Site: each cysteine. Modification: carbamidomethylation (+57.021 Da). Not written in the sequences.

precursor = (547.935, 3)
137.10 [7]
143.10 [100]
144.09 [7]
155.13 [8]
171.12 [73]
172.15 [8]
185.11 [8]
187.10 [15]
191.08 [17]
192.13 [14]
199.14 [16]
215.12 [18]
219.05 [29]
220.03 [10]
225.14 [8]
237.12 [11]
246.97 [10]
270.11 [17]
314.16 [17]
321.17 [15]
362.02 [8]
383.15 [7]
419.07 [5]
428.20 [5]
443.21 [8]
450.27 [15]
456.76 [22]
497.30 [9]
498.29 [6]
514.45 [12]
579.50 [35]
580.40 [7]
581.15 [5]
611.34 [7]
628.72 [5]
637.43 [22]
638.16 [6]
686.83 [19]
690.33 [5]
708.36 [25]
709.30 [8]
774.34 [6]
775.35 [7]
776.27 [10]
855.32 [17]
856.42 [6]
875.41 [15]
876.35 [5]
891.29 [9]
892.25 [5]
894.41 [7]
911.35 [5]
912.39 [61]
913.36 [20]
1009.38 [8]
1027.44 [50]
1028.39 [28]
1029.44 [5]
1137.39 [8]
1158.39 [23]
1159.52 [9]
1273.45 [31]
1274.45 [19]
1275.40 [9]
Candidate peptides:
1. GLVVDMDGFEEER(+10)K(+8) (99%)
Mods: a heavy SILAC label on R13 and a heavy SILAC label on K14 | Formula: C57[13C]12H110N12[15N]6O25S | Monoisotopic mass: 1640.7835 Da | Bond coverage: 11 of 13 | Organism: Homo sapiens | Observed mass: 1640.783 Da | Order not shown by the fragments: G1-L2
Identified fragments: a2 at 143.10, b2 at 171.12, y7 at 912.39, y8 at 1027.44, y9 2+ or y4 at 579.50, y10 at 1273.45, y8 M+1 at 1028.39, y5 at 708.36, y9 at 1158.39, y10 2+ at 637.43, y7 2+ at 456.76, y7 M+1 at 913.36, y10 M+1 at 1274.45, y11 2+ at 686.83, b3 at 270.11, y6 at 855.32, y3 at 450.27, y2 at 321.17, y8 2+ at 514.45, y9 M+1 at 1159.52, y1 at 155.13, y5 M+1 at 709.30, y8-H2O at 1009.38, b4 2+ at 185.11, y7-H2O at 894.41, y1-H2O at 137.10, y6 M+1 at 856.42, y5-H2O at 690.33, y6 2+ at 428.20

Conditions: The specimen is from Homo sapiens. What were the spectra measured on? Orbitrap Fusion. Fragments were measured at unit resolution, so match them within 0.5 m/z.